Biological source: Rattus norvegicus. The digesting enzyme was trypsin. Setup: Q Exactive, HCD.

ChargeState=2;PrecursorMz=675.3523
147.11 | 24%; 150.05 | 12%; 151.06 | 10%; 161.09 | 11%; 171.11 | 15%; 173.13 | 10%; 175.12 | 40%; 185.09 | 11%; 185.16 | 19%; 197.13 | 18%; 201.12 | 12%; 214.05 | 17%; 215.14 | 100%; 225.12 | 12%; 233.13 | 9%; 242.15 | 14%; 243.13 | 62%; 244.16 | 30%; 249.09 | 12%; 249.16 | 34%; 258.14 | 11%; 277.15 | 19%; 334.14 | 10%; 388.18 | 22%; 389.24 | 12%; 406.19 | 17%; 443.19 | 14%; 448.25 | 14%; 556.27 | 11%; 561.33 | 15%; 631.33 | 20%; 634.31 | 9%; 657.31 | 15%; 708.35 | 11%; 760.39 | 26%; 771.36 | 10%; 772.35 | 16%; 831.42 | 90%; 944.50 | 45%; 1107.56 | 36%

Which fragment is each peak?
147.11 y1, 389.24 y3, 631.33 y5, 760.39 y6, 831.42 y7, 944.50 y8, 1107.56 y9, 243.13 b2, 406.19 b3, 258.14 y2-18, 225.12 b2-18, 388.18 b3-18, 215.14 a2, 242.15 QI internal, 249.16 LY-28 internal, 277.15 LY internal, 443.19 AENQ internal

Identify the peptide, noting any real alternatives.
ELYLAENQIEK
P(correct): 99%

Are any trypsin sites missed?
No missed cleavages.

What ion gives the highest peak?
The m/z 215.14 peak is a2, meaning the first 2 residues (EL), charge 1+, minus CO.

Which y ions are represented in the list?
y1, y3, y5, y6, y7, y8 and y9.

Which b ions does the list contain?
b2 and b3.